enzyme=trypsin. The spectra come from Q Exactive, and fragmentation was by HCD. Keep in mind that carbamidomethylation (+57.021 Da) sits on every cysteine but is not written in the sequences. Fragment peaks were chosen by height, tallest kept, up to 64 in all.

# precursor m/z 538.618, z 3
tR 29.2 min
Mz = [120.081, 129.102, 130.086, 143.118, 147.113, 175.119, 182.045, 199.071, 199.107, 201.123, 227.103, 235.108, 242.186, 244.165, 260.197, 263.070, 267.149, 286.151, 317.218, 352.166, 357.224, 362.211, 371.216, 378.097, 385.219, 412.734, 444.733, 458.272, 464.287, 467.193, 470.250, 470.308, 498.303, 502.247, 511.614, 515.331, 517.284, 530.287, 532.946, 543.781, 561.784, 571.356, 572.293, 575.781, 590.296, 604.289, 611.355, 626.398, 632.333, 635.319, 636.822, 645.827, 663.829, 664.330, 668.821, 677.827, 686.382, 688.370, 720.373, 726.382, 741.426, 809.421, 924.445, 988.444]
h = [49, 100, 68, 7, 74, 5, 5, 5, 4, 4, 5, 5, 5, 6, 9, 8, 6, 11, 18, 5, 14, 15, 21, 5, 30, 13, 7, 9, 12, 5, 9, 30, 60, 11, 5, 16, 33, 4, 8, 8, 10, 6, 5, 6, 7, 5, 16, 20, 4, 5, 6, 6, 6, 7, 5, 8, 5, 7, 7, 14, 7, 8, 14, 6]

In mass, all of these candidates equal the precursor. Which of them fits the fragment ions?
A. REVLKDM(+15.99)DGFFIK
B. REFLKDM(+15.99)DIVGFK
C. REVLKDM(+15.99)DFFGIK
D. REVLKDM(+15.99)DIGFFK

(C)
Series b and y, matched ions: 15 for A, 3 for B, 17 for C and 12 for D.

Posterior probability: 0.99
Fragment matches:
m/z 120.081: imm. F
m/z 129.102: y_1-H2O
m/z 130.086: y_1-NH3
m/z 147.113: y_1
m/z 242.186: y_2-H2O
m/z 260.197: y_2
m/z 263.070: int DM(+15.99)
m/z 286.151: b_2
m/z 317.218: y_3
m/z 352.166: int FFG
m/z 357.224: a_3
m/z 362.211: b_6-H2O++
m/z 371.216: b_6++
m/z 378.097: int DM(+15.99)D
m/z 385.219: b_3
m/z 444.733: b_7++
m/z 464.287: y_4
m/z 467.193: int DFFG
m/z 470.308: a_4
m/z 498.303: b_4
m/z 502.247: b_8++
m/z 517.284: precursor-CH4SO+++
m/z 532.946: precursor-NH3+++
m/z 575.781: b_9++
m/z 611.355: y_5
m/z 626.398: b_5
m/z 668.821: b_11-H2O++
m/z 677.827: b_11++
m/z 726.382: y_6
m/z 741.426: b_6
m/z 809.421: y_7-CH4SO
m/z 924.445: y_8-CH4SO
m/z 988.444: y_8